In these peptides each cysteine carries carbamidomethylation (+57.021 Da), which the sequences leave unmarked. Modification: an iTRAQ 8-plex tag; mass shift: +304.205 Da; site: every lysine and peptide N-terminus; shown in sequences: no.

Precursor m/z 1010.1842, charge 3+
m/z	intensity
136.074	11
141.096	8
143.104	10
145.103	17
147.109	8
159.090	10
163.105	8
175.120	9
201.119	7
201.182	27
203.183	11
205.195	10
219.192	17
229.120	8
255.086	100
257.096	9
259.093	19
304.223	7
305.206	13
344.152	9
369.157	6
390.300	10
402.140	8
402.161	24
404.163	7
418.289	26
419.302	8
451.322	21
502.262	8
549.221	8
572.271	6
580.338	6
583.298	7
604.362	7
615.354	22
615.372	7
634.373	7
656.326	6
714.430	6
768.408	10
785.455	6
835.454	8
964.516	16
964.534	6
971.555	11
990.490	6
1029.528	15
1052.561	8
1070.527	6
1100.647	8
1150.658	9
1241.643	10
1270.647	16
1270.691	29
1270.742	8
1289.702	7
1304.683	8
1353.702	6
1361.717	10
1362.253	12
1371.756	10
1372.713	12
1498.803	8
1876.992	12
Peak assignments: Imm-Y 136.074, Imm-W 159.090, y1 175.120, y5 615.372, b3 768.408, b5 964.516, y13-17 1498.803
Match: WYNPVWFSEIIPTTPYDPMVLR
Match probability: 0.60
Measured neutral mass: 3027.531 Da

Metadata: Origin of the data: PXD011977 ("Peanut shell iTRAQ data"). Source organism: Arachis hypogaea. The sample: run type: fraction series; material: shell; extract: high-pH reversed-phase peptide fraction; itraq channels: mixed treatment conditions. Peptides were produced with trypsin as the protease. Source instrument: TripleTOF 5600.